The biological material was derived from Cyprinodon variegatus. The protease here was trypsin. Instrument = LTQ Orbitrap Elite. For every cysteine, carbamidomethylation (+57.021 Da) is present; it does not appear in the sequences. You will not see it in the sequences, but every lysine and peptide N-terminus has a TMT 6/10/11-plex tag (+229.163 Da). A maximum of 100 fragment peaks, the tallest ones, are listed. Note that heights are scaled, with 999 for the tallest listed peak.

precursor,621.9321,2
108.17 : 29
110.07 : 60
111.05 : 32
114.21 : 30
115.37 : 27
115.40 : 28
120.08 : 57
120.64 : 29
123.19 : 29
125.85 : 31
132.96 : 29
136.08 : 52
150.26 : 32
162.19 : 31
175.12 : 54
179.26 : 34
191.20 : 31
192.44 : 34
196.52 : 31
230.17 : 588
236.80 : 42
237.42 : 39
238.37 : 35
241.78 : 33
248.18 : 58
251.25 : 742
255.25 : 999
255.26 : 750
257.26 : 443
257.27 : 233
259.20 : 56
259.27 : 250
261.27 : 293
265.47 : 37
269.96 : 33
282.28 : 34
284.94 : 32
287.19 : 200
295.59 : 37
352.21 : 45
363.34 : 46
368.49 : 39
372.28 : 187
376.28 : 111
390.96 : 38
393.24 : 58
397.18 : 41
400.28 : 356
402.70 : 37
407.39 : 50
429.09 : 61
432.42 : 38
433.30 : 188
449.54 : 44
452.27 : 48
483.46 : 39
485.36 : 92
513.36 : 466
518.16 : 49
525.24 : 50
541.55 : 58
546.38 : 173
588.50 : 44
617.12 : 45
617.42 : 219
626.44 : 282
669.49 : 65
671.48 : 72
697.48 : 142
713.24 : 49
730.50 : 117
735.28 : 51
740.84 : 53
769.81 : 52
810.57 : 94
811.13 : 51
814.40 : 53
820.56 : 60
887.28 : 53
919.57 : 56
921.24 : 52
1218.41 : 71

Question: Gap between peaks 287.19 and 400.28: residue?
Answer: For a gap of 113.09, the match is leucine or isoleucine (L/I), with residue mass 113.08.

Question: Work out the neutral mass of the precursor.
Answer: Neutral mass: 1241.850 Da; formula: (m/z − 1.00728) × 2.

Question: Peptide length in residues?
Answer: 8 residues.

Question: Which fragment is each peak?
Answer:
376.28: y1 +K
433.30: y2 +G
546.38: y3 +L
617.42: y4 +A
730.50: y5 +L
287.19: b1 +G
400.28: b2 +L
513.36: b3 +L
626.44: b4 +L
697.48: b5 +A
810.57: b6 +L
259.20: a1
372.28: a2
485.36: a3
669.49: a5
230.17: tag ion

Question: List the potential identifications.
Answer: GLLLALGK - 0.99

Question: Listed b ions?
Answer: b1, b2, b3, b4, b5 and b6.

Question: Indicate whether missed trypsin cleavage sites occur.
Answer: No, none.